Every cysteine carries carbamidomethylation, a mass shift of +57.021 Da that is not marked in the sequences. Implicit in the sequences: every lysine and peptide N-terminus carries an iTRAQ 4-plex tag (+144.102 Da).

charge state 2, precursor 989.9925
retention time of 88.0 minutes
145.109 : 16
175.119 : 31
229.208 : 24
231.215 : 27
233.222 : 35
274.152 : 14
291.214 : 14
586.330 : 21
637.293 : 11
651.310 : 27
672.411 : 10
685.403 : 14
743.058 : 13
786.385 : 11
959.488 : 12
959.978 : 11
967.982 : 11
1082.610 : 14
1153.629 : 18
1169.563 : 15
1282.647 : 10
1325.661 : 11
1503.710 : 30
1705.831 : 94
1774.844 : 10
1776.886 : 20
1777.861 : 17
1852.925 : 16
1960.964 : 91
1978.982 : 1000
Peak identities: nothing assigned
Call: unidentified
Neutral mass: 1977.970 Da

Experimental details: Source organism: Neisseria gonorrhoeae. Recorded for this sample: material: cells; medium: GC agar; time: 20 h growth; extract: whole-cell lysate, tryptic peptides; itraq channels: reference strain ATCC 49226 (114) and three cephalosporin-resistant clinical isolates (115, 116, 117). Digestion protease: trypsin. The mass spectrometer was Q Exactive.